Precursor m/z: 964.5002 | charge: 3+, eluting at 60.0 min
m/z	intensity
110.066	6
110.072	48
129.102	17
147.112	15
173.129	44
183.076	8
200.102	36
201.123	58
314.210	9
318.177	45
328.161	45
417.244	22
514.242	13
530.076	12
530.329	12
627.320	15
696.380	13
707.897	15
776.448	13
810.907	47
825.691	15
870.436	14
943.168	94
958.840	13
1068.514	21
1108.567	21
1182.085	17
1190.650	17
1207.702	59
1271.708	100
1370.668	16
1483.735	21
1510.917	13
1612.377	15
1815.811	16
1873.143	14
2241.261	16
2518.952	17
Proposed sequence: AQQWLKDLEEELHPGEVLVM[+15.9949]LVGNK
Conf.: 99%
Modified residues: oxidation on M20; Calculated monoisotopic mass: 2890.4899 Da; Share of listed intensity explained: 67%; Precursor neutral mass: 2890.479 Da; Order not fixed by the main ion series: A1-Q2, K6-D7, L8-E11, P14-L18, V19-M20, G23-N24
What each peak is:
mz,ion
147.112,y(1)
318.177,y(3)
417.244,y(4)
530.329,y(5)
776.448,y(7)
1271.708,y(12)
200.102,b(2)
328.161,b(3)
514.242,b(4)
627.320,b(5)
870.436,b(7)
1370.668,b(11)
1483.735,b(12)
810.907,b(13) 2+
129.102,y(1)-H2O
1207.702,y(12)-CH4SO
696.380,y(13)-NH3 2+
183.076,b(2)-NH3
943.168,parent-CH4SO 3+
958.840,parent-NH3 3+
110.072,H immonium

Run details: The sample comes from Homo sapiens. The enzyme used for digestion was trypsin. Acquired with HCD fragmentation.